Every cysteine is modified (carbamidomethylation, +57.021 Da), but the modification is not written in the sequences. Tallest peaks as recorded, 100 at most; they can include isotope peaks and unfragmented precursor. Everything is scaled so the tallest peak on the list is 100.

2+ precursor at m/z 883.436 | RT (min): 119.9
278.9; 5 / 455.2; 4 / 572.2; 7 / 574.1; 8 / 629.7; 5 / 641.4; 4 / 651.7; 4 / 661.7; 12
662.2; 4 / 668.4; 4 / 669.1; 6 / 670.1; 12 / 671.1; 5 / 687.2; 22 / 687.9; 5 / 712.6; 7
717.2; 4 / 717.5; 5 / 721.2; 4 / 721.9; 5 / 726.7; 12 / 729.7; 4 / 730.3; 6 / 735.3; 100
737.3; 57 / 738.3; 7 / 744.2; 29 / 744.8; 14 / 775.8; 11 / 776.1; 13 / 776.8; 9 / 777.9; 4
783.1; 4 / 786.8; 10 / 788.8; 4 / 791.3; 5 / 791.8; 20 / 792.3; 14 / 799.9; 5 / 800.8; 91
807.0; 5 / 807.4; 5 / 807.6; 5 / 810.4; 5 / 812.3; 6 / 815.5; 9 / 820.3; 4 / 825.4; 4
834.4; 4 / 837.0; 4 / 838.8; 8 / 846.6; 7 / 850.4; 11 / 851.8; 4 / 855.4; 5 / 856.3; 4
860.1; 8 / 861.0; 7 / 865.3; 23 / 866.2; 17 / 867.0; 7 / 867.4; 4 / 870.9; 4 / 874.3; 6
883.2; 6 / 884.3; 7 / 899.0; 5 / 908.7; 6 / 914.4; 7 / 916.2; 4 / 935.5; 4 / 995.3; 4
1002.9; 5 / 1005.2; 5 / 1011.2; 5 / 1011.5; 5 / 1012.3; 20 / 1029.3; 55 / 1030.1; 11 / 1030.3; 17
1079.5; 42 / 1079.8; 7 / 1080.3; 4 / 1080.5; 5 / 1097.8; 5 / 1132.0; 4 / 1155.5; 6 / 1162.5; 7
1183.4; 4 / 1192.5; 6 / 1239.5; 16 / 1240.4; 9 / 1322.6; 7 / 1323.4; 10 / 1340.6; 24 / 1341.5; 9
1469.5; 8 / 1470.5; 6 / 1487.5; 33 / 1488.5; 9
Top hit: DTDGNAIDNLPLTFIF (good)
PTMs: none; Molecular formula: C80H120N18O27; Calculated monoisotopic mass: 1764.8570 Da; Explained intensity: 34%; Bonds covered: 7 of 15; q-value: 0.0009; Residues whose order the peaks leave open: D1-A6, D8-N9, P11-L12, I15-F16
Ion assignments: 737.3 y6, 1029.3 b10, 1079.5 y9, 1487.5 b14, 1340.6 b13, 687.2 b7, 1012.3 b10-NH3, 1239.5 b12, 670.1 b7-NH3, 850.4 y7, 1323.4 b13-NH3, 1341.5 b13 isotope, 1240.4 b12 isotope, 1488.5 b14 isotope, 1469.5 b14-H2O, 574.1 b6, 738.3 y6 isotope, 1192.5 y10, 669.1 b7-H2O, 671.1 b7-NH3 isotope, 916.2 b9

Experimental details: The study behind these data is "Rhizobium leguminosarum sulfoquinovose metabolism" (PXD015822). The origin of the sample is Rhizobium cf. leguminosarum. Conditions of this sample: material: whole cell lysate; treatment: sulfoquinovose. The peptides result from digestion with trypsin. The measurements used LTQ Orbitrap Elite as the mass spectrometer and CID for fragmentation. MS2 resolution: low (0.5 m/z tolerance).